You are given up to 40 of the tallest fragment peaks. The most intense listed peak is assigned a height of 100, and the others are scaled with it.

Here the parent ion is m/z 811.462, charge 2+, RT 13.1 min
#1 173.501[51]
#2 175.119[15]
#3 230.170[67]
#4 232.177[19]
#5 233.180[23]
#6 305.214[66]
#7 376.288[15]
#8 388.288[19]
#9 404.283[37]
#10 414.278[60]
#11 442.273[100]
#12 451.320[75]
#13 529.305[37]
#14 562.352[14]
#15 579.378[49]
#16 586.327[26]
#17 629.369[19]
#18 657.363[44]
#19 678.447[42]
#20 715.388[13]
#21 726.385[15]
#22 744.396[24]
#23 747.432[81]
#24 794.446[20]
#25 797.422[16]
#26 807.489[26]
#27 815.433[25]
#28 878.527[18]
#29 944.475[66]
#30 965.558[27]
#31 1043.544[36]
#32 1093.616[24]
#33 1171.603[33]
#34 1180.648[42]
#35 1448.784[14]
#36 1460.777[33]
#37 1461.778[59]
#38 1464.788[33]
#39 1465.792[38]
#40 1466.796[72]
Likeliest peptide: [TMTpro]-HSGASAEVQK[TMTpro]
Estimated probability: 0.99
Modifications: a TMTpro tag on the N-terminus and a TMTpro tag on K10
Theoretical neutral mass: 1620.9081 Da
Bond coverage: 9 of 9
Source protein: DnaJ homolog subfamily C member 7 (Dnajc7, A0A0G2K435)
Protein positions: 498-507
Organism: Rattus norvegicus
Residues whose order the peaks leave open: none
Peak assignments: 451.32 = y1 | 579.38 = y2 | 678.45 = y3 | 807.49 = y4 | 878.53 = y5 | 965.56 = y6 | 1093.62 = y8 | 1180.65 = y9 | 442.27 = b1 | 529.31 = b2 | 586.33 = b3 | 657.36 = b4 | 744.40 = b5 | 815.43 = b6 | 944.48 = b7 | 1043.54 = b8 | 1171.60 = b9 | 562.35 = y2-NH3 | 726.39 = b5-H2O | 797.42 = b6-H2O | 414.28 = a1 | 629.37 = a4 | 305.21 = intact tag

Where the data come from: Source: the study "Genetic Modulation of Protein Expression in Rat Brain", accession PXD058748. The biological source of the sample is Rattus norvegicus. Sample conditions: material: whole brain. Cleaved with trypsin. Data were collected with HCD fragmentation on Orbitrap Fusion.